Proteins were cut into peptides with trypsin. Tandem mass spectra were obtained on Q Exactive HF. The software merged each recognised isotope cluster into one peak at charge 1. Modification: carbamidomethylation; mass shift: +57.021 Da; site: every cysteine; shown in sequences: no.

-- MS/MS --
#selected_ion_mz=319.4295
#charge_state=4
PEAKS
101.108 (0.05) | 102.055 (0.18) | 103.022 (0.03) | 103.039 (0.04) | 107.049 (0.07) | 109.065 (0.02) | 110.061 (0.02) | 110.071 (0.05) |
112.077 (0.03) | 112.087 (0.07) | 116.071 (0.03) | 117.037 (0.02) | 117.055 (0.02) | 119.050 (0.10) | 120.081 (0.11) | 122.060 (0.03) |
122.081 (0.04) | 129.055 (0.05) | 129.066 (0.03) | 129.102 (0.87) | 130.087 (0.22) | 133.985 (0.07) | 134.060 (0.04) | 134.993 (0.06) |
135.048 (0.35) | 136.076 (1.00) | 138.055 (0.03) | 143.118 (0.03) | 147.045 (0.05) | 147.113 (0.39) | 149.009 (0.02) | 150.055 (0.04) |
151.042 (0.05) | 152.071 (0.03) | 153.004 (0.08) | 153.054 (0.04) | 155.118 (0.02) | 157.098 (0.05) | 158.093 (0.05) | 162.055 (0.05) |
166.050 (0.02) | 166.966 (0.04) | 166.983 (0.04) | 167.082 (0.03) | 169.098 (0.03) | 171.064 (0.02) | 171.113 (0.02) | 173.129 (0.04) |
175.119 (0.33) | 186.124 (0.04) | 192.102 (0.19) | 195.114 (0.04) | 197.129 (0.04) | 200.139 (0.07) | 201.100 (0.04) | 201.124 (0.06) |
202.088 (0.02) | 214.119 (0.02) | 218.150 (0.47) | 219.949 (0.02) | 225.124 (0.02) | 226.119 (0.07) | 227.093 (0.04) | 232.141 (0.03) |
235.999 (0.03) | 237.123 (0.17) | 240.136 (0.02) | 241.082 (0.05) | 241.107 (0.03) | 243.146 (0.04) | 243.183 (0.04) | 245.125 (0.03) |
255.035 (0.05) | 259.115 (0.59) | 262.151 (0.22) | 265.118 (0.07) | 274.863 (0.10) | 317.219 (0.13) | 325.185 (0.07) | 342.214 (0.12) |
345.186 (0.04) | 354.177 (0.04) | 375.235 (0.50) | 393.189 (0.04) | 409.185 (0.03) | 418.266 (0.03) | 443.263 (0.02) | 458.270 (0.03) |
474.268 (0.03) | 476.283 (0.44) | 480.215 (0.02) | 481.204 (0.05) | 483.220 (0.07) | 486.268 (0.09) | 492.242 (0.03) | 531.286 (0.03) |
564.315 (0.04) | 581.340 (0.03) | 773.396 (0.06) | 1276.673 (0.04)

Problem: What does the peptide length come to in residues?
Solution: The peptide is 11 residues long.

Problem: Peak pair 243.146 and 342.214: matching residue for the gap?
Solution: A gap of 99.068 fits valine (V), residue mass 99.068.

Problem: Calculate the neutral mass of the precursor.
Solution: 1273.689 Da; that is (m/z − 1.00728) times 4.

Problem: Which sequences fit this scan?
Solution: KNVKEEETVAK
Conf.: very high

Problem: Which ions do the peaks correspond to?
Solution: {"101.108": "a1", "102.055": "immonium E", "129.102": "y1-H2O", "130.087": "y1-NH3", "147.113": "y1", "200.139": "y2-H2O", "201.124": "y2-NH3", "218.150": "y2", "226.119": "b2-NH3", "243.146": "b2", "317.219": "y3", "325.185": "b3-NH3", "342.214": "b3", "418.266": "y4", "581.340": "b5-H2O"}

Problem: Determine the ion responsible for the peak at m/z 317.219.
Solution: It is y3 at m/z 317.219: the last 3 residues (VAK), charge 1+.

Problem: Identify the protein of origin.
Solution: Small ribosomal subunit protein eS8A (RPS8A, P0CX39, Saccharomyces cerevisiae), residues 125 to 135.

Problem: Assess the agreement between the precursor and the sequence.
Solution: With a calculated m/z of 319.4292, the error comes to +0.9 ppm.

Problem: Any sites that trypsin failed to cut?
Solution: Uncut after K1 and K4; total 2.